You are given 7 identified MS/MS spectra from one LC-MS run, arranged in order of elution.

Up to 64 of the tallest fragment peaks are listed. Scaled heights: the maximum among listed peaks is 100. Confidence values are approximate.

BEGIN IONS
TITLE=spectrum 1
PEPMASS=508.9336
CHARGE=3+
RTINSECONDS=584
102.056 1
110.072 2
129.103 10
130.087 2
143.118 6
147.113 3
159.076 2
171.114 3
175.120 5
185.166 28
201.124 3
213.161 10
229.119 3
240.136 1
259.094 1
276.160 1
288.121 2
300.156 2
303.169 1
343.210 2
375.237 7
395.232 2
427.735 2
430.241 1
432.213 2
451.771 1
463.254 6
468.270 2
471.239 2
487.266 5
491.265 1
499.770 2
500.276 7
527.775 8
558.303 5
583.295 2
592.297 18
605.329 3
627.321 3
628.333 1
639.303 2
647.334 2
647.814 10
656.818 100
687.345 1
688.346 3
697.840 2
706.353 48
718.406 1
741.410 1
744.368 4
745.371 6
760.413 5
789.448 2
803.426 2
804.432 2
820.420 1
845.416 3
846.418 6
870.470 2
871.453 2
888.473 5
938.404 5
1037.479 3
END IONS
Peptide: IVEEEAARHDVTR
Probability: 99%
Not ruled out: none in contention
Modified residues: none
Protein: Hydrogenase maturation factor HypA 2 (hypA2, Q729Q7)
Explained peaks: y1 at 175.12, y3 at 375.24, y5 at 627.32, y7²⁺ at 427.74, y8²⁺ at 463.25, y9²⁺ at 527.78, y10²⁺ at 592.30, y11²⁺ at 656.82, y12²⁺ at 706.35, y12³⁺ at 471.24, b2 at 213.16, y10-H2O²⁺ at 583.30, y11-H2O²⁺ at 647.81, y12-NH3²⁺ at 697.84, a2 at 185.17, VT internal at 201.12, VE internal at 229.12, EE internal at 259.09, immonium E at 102.06, immonium H at 110.07
Likely also present: GITGEAGSPAR [z=2] - b2 at 171.11, y3 at 343.21, y4 at 430.24, y5 at 487.27, y6 at 558.30, y7 at 687.35, y8 at 744.37, y9 at 845.42

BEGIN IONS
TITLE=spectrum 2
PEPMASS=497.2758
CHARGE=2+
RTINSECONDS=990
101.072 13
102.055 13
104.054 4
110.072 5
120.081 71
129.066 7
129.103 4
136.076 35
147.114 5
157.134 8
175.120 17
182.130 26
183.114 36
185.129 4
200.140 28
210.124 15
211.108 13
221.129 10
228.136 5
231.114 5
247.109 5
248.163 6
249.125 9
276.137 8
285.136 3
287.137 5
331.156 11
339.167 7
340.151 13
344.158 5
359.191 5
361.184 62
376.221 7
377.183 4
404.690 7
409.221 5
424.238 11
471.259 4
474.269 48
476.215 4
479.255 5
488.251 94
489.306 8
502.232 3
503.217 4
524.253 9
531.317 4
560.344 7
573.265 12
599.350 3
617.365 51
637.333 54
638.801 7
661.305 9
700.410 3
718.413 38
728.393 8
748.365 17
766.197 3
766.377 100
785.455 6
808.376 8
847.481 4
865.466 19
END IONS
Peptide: GAFTGAIQTK
Probability: 99%
Not ruled out: none in contention
Modified residues: none
Protein: Nif-specific regulatory protein (nifA-1, Q72AP3)
Explained peaks: y1 at 147.11, y2 at 248.16, y3 at 376.22, y4 at 489.31, y5 at 560.34, y6 at 617.37, y7 at 718.41, b2 at 129.07, b3 at 276.14, b4 at 377.18, y1-H2O at 129.10, y3-NH3 at 359.19, y6-H2O at 599.35, y7-H2O at 700.41, y8-H2O at 847.48, y8-H2O²⁺ at 424.24, a2 at 101.07, immonium F at 120.08
Likely also present: QVEYLGER [z=2] - y1 at 175.12, b2 at 228.14, y3 at 361.18, y4 at 474.27, y5 at 637.33, y6 at 766.38

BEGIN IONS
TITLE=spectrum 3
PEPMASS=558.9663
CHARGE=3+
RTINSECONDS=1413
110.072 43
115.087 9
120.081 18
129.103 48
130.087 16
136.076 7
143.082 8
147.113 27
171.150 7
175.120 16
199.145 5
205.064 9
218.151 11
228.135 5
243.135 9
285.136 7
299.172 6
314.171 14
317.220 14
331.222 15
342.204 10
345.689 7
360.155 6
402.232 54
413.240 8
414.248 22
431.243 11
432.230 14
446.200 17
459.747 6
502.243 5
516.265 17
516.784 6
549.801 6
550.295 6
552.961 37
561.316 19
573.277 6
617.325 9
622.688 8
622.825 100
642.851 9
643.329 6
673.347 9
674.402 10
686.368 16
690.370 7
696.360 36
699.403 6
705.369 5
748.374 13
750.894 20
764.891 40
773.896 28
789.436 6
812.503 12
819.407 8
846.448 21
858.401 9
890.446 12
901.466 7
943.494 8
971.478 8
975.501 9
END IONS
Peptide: SRSDLFGLRPDFHK
Probability: 90%
Not ruled out: none in contention
Modified residues: none
Protein: Lon protease (lon, Q72CE6)
Explained peaks: y1 at 147.11, y3 at 431.24, y5 at 643.33, b4 at 446.20, b9²⁺ at 516.78, b11²⁺ at 622.83, b12²⁺ at 696.36, b13²⁺ at 764.89, y1-H2O at 129.10, y1-NH3 at 130.09, y9-H2O²⁺ at 549.80, y9-NH3²⁺ at 550.30, prec-H2O³⁺ at 552.96, PDF internal at 360.16, immonium H at 110.07, immonium F at 120.08

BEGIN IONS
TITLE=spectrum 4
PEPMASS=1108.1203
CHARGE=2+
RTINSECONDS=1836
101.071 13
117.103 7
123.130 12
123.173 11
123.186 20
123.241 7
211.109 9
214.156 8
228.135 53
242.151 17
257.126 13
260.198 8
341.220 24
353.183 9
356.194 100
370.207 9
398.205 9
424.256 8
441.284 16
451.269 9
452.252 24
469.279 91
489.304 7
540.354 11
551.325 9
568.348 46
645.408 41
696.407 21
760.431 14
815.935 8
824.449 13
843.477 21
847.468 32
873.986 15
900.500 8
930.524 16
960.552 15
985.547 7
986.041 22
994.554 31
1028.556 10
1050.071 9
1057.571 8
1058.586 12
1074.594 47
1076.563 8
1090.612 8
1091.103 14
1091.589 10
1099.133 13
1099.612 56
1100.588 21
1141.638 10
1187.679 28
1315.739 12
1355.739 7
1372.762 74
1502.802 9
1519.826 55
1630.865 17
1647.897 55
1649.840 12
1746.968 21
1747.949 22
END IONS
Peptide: VQQLVQFGQINLSDRTQLK
Probability: 99%
Not ruled out: none in contention
Modified residues: none
Protein: protein-glutamate O-methyltransferase (cheR-2, Q72AC1)
Explained peaks: y2 at 260.20, y4 at 489.30, y5 at 645.41, y6 at 760.43, y7 at 847.47, y8 at 960.55, y9 at 1074.59, y10 at 1187.68, y11 at 1315.74, y12 at 1372.76, y13 at 1519.83, y14 at 1647.90, y14²⁺ at 824.45, y15 at 1746.97, y15²⁺ at 873.99, y16²⁺ at 930.52, y17²⁺ at 994.55, y18²⁺ at 1058.59, b2 at 228.14, b3 at 356.19, b4 at 469.28, b5 at 568.35, b6 at 696.41, b7 at 843.48, b8 at 900.50, b9 at 1028.56, b10 at 1141.64, y9-NH3 at 1057.57, y12-NH3 at 1355.74, y13-NH3 at 1502.80, y14-NH3 at 1630.87, y14-NH3²⁺ at 815.94, y17-H2O²⁺ at 985.55, y17-NH3²⁺ at 986.04, y18-NH3²⁺ at 1050.07, b2-NH3 at 211.11, b4-H2O at 451.27, b4-NH3 at 452.25, b5-NH3 at 551.33, a4 at 441.28, a5 at 540.35, prec-NH3²⁺ at 1099.61, QL-CO internal at 214.16, QL internal at 242.15, QQ internal at 257.13, QLV internal at 341.22, immonium Q at 101.07

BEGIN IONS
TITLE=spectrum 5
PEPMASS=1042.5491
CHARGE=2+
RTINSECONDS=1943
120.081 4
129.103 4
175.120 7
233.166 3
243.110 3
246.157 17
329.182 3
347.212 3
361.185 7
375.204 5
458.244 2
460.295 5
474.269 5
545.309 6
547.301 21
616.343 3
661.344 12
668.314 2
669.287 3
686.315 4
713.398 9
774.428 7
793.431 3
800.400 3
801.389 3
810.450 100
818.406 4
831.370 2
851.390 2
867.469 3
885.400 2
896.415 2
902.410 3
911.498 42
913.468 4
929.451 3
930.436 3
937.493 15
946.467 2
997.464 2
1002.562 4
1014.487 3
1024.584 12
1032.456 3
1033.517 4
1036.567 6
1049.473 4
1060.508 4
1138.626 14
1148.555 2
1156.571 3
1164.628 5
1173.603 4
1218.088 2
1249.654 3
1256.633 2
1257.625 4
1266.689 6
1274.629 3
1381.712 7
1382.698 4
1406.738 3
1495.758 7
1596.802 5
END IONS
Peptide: LFGGLTNDQNITPPAAIDAR
Probability: 99%
Not ruled out: none in contention
Modified residues: none
Protein: Peptidase, M16 family (DVU_1430, Q72C54)
Explained peaks: y1 at 175.12, y2 at 246.16, y3 at 361.19, y4 at 474.27, y5 at 545.31, y6 at 616.34, y7 at 713.40, y8 at 810.45, y9 at 911.50, y10 at 1024.58, y11 at 1138.63, y12 at 1266.69, y13 at 1381.71, y14 at 1495.76, y15 at 1596.80, b4 at 375.20, b8 at 818.41, b9 at 946.47, b10 at 1060.51, b11 at 1173.60, y8-NH3 at 793.43, y12-NH3 at 1249.65, b8-H2O at 800.40, b11-NH3 at 1156.57, b12-H2O at 1256.63, b12-NH3 at 1257.63, a2 at 233.17, a4 at 347.21, QN internal at 243.11, LTN internal at 329.18, immonium F at 120.08

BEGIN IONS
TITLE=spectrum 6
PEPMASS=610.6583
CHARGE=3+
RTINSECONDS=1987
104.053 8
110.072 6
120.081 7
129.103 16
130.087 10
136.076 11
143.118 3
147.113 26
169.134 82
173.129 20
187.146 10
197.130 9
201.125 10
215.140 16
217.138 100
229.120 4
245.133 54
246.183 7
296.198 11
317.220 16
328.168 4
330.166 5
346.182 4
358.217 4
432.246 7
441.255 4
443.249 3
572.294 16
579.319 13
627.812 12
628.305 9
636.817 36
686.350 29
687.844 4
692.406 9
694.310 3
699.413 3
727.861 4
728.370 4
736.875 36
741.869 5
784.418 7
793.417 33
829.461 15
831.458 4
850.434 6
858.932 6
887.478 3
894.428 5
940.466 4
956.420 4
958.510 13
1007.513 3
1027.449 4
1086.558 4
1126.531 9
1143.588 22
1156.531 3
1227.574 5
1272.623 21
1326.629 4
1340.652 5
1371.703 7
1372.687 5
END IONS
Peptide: LMLTVEGQEHLFDAVK
Probability: 99%
Not ruled out: none in contention
Modified residues: none
Protein: Acetolactate synthase small subunit (ilvN-1, Q72EF2)
Explained peaks: y1 at 147.11, y2 at 246.18, y3 at 317.22, y4 at 432.25, y5 at 579.32, y6 at 692.41, y7 at 829.46, y8 at 958.51, y9 at 1086.56, y10 at 1143.59, y10²⁺ at 572.29, y11 at 1272.62, y11²⁺ at 636.82, y12 at 1371.70, y12²⁺ at 686.35, y13²⁺ at 736.88, y14²⁺ at 793.42, y15²⁺ at 858.93, b2 at 245.13, b3 at 358.22, y1-H2O at 129.10, y1-NH3 at 130.09, y11-H2O²⁺ at 627.81, y11-NH3²⁺ at 628.31, y13-H2O²⁺ at 727.86, y13-NH3²⁺ at 728.37, y14-H2O²⁺ at 784.42, y15-NH3²⁺ at 850.43, b4-H2O at 441.26, a2 at 217.14, TV-CO internal at 173.13, LT-CO internal at 187.15, LT-H2O internal at 197.13, TV internal at 201.13, LT internal at 215.14, VE internal at 229.12, MLT-H2O internal at 328.17, TVE internal at 330.17, MLT internal at 346.18, LTVE internal at 443.25, immonium M at 104.05, immonium H at 110.07, immonium F at 120.08

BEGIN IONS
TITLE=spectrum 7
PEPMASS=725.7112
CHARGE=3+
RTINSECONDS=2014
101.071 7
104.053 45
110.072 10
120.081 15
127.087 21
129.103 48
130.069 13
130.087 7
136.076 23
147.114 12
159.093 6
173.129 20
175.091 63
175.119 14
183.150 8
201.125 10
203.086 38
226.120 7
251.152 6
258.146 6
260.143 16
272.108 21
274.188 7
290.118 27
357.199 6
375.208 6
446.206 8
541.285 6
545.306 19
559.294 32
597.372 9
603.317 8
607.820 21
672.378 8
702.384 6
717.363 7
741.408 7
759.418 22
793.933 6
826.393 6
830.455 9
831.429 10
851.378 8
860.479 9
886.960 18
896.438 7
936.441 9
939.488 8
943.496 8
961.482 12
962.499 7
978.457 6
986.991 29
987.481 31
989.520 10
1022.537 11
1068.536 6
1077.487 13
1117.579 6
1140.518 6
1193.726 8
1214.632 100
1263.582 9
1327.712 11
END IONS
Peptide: MASLGEMKIPQETQELLEK
Probability: 99%
Not ruled out: none in contention
Modified residues: none
Protein: Formate acetyltransferase, putative (DVU_2272, Q729S7)
Explained peaks: y1 at 147.11, y6 at 759.42, y7 at 860.48, y8 at 989.52, y9 at 1117.58, y9²⁺ at 559.29, y10 at 1214.63, y10²⁺ at 607.82, y11 at 1327.71, y13²⁺ at 793.93, y15²⁺ at 886.96, y16²⁺ at 943.50, y18²⁺ at 1022.54, b2 at 203.09, b3 at 290.12, b9 at 961.48, y1-H2O at 129.10, y1-NH3 at 130.09, y2-H2O at 258.15, y2-NH3²⁺ at 130.07, y6-H2O at 741.41, b3-H2O at 272.11, a2 at 175.09, SL-CO internal at 173.13, SL internal at 201.13, PQ internal at 226.12, MK internal at 260.14, GEMK internal at 446.21, immonium Q at 101.07, immonium M at 104.05

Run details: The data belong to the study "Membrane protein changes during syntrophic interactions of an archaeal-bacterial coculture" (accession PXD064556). The study's record names Nitratidesulfovibrio vulgaris str. Hildenborough and Methanococcus maripaludis S2. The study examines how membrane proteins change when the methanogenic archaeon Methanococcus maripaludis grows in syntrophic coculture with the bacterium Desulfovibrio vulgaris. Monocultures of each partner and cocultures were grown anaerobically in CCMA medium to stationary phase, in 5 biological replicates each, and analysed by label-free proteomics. Conditions of this sample: material: whole cells; medium: CCMA medium, anaerobic, 37 °C; time: stationary phase. enzyme=trypsin. Acquired on Orbitrap Exploris 480 with HCD.